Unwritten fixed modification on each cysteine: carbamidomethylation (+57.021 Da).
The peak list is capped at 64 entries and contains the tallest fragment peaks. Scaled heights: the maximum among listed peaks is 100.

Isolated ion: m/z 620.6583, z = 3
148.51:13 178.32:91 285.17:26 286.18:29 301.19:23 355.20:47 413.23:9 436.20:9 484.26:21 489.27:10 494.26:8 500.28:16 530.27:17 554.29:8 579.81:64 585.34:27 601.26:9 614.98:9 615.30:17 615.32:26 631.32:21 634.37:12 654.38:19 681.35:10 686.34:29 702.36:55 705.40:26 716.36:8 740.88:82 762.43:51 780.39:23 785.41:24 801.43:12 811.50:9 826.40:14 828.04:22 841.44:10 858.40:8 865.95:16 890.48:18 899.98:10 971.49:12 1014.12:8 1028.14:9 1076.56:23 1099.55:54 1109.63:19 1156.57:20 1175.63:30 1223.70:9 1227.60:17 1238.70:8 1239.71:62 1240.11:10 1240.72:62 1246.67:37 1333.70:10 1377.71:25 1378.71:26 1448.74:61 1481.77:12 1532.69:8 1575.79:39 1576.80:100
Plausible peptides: {"YSIRPAGQWVAMAQGPK": 0.99}
Molecular formula: C84H130N24O22S | Intensity explained: 68% | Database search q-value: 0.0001 | Precursor neutral mass: 1858.953 Da | Residues whose order the peaks leave open: Y1-I3, R4-P5, G15-P16
Explained peaks: 301.19 is y3, 500.28 is y5, 631.32 is y6, 702.36 is y7, 801.43 is y8, 494.26 is y9²⁺, 285.17 is z3, 413.23 is z4, 484.26 is z5, 615.30 is z6, 686.34 is z7, 785.41 is z8, 971.49 is z9, 1099.55 is z10, 1156.57 is z11, 1227.60 is z12, 740.88 is z14²⁺, 530.27 is b9²⁺, 579.81 is b10²⁺, 615.32 is b11²⁺, 716.36 is b13²⁺, 780.39 is b14²⁺, 634.37 is c5, 705.40 is c6, 762.43 is c7, 890.48 is c8, 1076.56 is c9, 1175.63 is c10, 1246.67 is c11, 1377.71 is c12, 1448.74 is c13, 1576.80 is c14, 865.95 is c16²⁺, 286.18 is z3+H, 1481.77 is z14+H, 1575.79 is c14-H, 614.98 is parent-NH3³⁺, 1378.71 is c12 iso1

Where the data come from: Proteins were subjected to digestion with trypsin. Fragmentation: EThcD.